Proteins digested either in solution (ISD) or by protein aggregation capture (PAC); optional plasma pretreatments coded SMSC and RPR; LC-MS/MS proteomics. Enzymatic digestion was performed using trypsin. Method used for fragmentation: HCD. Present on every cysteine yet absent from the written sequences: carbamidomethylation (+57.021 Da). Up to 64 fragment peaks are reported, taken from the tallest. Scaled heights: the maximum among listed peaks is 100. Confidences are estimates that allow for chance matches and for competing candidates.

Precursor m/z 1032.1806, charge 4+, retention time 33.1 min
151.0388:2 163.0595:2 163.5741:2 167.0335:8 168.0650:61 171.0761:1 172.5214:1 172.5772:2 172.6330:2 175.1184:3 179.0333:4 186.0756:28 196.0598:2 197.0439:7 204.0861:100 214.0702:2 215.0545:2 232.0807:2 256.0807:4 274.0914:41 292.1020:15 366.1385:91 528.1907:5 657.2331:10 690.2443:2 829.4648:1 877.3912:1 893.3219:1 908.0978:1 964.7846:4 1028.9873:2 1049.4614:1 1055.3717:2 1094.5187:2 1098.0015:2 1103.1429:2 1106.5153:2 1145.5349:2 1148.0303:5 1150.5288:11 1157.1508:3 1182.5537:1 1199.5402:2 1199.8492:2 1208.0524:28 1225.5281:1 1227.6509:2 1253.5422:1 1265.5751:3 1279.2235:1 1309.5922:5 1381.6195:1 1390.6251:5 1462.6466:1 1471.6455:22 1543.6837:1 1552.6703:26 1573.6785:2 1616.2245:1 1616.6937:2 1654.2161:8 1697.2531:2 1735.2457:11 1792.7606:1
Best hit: none found
Neutral mass: 4124.693 Da